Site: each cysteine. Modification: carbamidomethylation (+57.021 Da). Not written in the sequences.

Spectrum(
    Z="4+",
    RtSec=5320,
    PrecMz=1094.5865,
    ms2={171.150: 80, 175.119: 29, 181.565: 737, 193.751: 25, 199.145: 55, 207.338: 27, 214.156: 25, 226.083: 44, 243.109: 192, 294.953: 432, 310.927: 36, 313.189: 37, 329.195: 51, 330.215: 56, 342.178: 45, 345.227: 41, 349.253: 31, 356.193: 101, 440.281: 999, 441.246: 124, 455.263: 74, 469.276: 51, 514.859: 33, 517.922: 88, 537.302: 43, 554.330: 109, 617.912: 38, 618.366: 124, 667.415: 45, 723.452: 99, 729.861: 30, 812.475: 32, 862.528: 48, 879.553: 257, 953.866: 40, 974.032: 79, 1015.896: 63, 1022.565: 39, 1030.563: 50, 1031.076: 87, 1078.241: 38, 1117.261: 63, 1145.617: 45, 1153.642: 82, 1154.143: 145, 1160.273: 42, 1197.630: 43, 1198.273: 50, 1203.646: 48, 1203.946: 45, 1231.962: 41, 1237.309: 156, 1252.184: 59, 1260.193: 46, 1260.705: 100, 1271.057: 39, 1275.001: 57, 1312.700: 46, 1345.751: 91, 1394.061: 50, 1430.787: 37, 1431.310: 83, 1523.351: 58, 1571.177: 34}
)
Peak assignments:
- 175.119: y1 +R
- 329.195: y3 +PG
- 879.553: y8
- 440.281: y8++
- 618.366: y11++ +QID
- 974.032: y18++
- 1153.642: y21++ +FVI
- 1260.193: y23++ +NV
- 953.866: y25+++ +K[Acetyl]K[Acetyl]
- 1160.273: y31+++
- 199.145: b2 +VV
- 313.189: b3 +N
- 441.246: b4 +Q
- 554.330: b5 +L
- 667.415: b6 +L
- 862.528: y8-NH3
- 1430.787: y13-NH3
- 537.302: b5-NH3
- 171.150: a2
- 342.178: VNQ internal
- 356.193: NQL internal
- 455.263: K[Acetyl]K[Acetyl]N internal
- 469.276: NQLL internal
- 1154.143: y21++ isotope
- 1260.705: y23++ isotope
Potential peptides: {"VVNQLLTEMDGMNAK[Acetyl]K[Acetyl]NVFVIGATNRPDQIDPAILRPGR": "30%"}
Observed mass: 4374.317 Da

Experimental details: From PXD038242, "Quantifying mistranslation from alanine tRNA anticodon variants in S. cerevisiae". Source organism: Saccharomyces cerevisiae. Sample details: material: cells; medium: medium lacking leucine and uracil. Proteins were cut into peptides with trypsin. The mass spectrometer used was Orbitrap Eclipse, with HCD as the fragmentation method.